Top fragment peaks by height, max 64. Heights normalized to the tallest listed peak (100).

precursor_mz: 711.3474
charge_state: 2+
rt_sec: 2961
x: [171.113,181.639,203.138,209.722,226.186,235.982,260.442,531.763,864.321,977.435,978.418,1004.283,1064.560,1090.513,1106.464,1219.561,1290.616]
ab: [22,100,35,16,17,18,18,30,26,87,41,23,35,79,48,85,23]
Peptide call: VNSSGPGSSFGELAL (fair, 70%)
Observed mass: 1420.680 Da
Matched peaks: [(203.138, "y2"), (977.435, "b11"), (1106.464, "b12"), (1219.561, "b13"), (1290.616, "b14")]

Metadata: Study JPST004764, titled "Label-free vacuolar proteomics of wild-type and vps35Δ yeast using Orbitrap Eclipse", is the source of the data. Sampled organism(s): Saccharomyces cerevisiae. The sample: strain: BY4741; material: isolated vacuoles; genotype: wild type; time: stationary phase. Proteins were digested with trypsin. MS2 spectra: HCD, acquired on Orbitrap Eclipse.